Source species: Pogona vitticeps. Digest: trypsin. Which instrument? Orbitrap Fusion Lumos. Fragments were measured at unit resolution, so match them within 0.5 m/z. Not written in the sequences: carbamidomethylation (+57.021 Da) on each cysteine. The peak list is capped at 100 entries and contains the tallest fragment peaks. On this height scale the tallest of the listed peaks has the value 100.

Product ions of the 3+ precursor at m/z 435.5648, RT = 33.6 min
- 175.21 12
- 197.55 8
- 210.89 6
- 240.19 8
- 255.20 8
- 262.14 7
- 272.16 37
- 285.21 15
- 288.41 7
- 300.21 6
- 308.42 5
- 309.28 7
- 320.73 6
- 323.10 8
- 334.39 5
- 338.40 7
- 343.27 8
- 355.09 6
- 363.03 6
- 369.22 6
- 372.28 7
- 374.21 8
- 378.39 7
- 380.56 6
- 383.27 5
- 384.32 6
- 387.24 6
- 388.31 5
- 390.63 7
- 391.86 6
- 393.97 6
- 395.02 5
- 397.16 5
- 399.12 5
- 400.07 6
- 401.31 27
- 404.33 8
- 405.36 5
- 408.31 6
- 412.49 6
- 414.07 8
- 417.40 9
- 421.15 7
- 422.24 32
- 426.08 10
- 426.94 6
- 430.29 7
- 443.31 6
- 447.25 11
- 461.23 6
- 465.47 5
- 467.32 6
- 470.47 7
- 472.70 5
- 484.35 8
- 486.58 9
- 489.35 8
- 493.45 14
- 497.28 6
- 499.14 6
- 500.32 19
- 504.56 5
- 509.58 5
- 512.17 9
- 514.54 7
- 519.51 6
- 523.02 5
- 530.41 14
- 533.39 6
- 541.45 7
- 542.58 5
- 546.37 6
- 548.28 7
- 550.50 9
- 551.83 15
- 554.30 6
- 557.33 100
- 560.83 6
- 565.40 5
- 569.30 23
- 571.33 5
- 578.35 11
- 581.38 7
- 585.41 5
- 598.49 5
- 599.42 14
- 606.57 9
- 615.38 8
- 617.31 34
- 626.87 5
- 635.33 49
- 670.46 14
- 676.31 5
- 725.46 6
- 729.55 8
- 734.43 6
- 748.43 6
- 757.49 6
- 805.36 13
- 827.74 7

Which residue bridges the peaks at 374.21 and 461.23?
A residue mass of 87.03, that of serine (S), matches the observed gap of 87.02.

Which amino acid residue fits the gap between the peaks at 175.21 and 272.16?
Between the peaks lies a gap of 96.95, matching proline (P), for which the residue mass is 97.05.

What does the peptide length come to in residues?
13 residues long.

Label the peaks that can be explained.
175.21 y1, 272.16 y2, 374.21 b4, 401.31 y3, 422.24 y8^2, 461.23 b5, 500.32 y4, 548.28 b6, 557.33 y5, 617.31 b7-H2O, 635.33 b7, 670.46 y6, 748.43 b8, 757.49 y7, 805.36 b9

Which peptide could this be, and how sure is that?
KSTGSSSLGVEPR (99%)

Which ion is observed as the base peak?
The identity of the m/z 557.33 peak is y5: the last 5 residues (GVEPR), charge 1+.

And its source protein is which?
Emerin isoform X1 (EMD, A0ABM5FQ75), residues 203 to 215.